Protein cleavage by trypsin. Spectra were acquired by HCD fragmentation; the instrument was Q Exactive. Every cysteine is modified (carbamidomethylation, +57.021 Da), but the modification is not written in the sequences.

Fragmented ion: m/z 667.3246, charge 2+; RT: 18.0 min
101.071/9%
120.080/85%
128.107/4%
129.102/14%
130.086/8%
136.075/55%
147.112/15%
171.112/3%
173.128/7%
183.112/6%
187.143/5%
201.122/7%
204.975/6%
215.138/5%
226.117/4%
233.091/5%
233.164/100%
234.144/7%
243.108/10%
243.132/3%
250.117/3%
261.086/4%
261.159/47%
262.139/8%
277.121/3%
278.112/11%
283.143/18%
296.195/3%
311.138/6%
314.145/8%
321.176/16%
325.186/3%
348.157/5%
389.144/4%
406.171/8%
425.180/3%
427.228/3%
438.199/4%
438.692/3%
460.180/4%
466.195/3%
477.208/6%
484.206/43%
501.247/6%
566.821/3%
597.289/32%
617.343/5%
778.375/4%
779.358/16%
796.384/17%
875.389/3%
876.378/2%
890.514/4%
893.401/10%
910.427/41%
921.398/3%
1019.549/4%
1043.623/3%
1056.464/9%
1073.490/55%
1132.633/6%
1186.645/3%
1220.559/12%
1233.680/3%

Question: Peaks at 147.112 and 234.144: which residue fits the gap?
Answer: Observed difference: 87.032. Matching residue: serine (S). Residue mass: 87.032.

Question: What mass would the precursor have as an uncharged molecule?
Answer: 1332.635 Da [(m/z − 1.00728) × 2].

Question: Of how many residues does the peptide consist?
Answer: The peptide is 11 residues long.

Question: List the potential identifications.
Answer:
  IFYNQAIM[+31.9898]SSK (0.90)

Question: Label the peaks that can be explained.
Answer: 101.071: Q immonium | 120.080: F immonium | 129.102: y1-H2O | 130.086: y1-NH3 | 136.075: Y immonium | 147.112: y1 | 233.164: a2 | 234.144: y2 | 243.108: internal NQ | 250.117: internal YN-CO | 261.159: b2 | 277.121: internal IM[+31.9898] | 278.112: internal YN | 283.143: internal FY-CO | 311.138: internal FY | 314.145: internal NQA | 321.176: y3 | 348.157: internal AIM[+31.9898] | 406.171: internal YNQ | 425.180: internal FYN | 427.228: internal NQAI | 466.195: y4-H2O | 477.208: internal YNQA | 484.206: y4 | 597.289: y5 | 778.375: y7-H2O | 779.358: y7-NH3 | 796.384: y7 | 893.401: y8-NH3 | 910.427: y8 | 1056.464: y9-NH3 | 1073.490: y9 | 1220.559: y10

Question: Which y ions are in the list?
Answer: y1, y2, y3, y4, y5, y7, y8, y9 and y10.